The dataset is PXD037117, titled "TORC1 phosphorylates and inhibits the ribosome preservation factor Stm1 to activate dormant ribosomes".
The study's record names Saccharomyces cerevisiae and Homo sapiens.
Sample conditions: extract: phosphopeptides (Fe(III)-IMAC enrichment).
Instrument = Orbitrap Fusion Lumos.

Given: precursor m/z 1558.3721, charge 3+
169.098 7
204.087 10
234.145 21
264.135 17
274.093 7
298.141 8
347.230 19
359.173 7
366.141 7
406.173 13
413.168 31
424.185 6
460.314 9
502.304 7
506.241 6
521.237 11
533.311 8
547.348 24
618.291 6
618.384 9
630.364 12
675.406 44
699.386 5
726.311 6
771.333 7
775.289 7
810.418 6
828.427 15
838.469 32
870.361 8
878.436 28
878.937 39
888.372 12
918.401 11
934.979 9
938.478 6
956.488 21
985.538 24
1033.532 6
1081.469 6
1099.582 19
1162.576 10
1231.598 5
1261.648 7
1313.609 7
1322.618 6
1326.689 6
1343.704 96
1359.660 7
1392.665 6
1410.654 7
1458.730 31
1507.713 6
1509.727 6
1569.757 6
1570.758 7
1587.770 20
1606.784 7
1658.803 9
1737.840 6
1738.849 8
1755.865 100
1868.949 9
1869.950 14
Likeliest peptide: EQS[Phospho]PPPPLQTSSGAEVMDVGSGGDGQSELPAEDPFNFYGASLLSK (0.60); alternatively EQSPPPPLQTSS[Phospho]GAEVMDVGSGGDGQSELPAEDPFNFYGASLLSK (0.10); alternatively EQSPPPPLQTSSGAEVMDVGSGGDGQS[Phospho]ELPAEDPFNFYGASLLSK (0.10); alternatively EQSPPPPLQTSSGAEVMDVGS[Phospho]GGDGQSELPAEDPFNFYGASLLSK (0.10)
Positional isomers that this scan does not fully resolve.
Matched peaks for the first candidate: {"169.098": "PA internal", "234.145": "y2", "298.141": "PAE internal", "347.230": "y3", "359.173": "PFN internal", "413.168": "PAED internal", "424.185": "b4-H3PO4", "460.314": "y4", "502.304": "PPPPL internal", "506.241": "PFNF internal", "521.237": "b5-H3PO4", "533.311": "PPPLQ internal", "547.348": "y5", "618.291": "b6-H3PO4", "618.384": "y6", "630.364": "PPPPLQ internal", "675.406": "y7", "828.427": "b8-H3PO4", "838.469": "y8", "878.436": "y16²⁺", "878.937": "y16²⁺ iso1", "934.979": "y17²⁺", "956.488": "b9-H3PO4", "985.538": "y9", "1099.582": "y10", "1231.598": "b12-H3PO4", "1313.609": "y26-NH3²⁺", "1326.689": "y12-NH3", "1343.704": "y12", "1359.660": "b14-H3PO4", "1458.730": "y13", "1569.757": "y14-H2O", "1570.758": "y14-NH3", "1587.770": "y14", "1658.803": "y15", "1737.840": "y16-H2O", "1738.849": "y16-NH3", "1755.865": "y16", "1868.949": "y17", "1869.950": "y17 iso1"}